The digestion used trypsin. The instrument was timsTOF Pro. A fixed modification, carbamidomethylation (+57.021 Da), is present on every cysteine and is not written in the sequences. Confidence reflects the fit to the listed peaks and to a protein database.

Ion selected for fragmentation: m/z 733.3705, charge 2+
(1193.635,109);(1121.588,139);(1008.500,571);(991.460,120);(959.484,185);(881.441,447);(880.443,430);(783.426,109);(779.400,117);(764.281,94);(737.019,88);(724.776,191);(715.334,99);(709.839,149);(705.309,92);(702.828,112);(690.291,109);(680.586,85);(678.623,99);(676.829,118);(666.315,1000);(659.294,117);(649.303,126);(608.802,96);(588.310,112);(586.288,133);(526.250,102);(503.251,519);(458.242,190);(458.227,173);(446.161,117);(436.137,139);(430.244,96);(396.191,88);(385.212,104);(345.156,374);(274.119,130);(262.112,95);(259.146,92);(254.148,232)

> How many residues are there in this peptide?
Residues: 13.

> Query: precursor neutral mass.
(m/z − 1.00728) × 2 = 1464.726 Da.

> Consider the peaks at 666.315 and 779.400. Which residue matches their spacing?
Taking the difference yields 113.085, in agreement with leucine or isoleucine (L/I), residue mass 113.084.

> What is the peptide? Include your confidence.
LCALQTIYGAEAR
ID confidence: secure
Close rivals: -

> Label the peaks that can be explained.
274.119 → b2
345.156 → b3
430.244 → a4
458.242 → b4
503.251 → y5
666.315 → y6
676.829 → y12++
779.400 → y7
880.443 → y8
881.441 → y8 M+1
1008.500 → y9
1121.588 → y10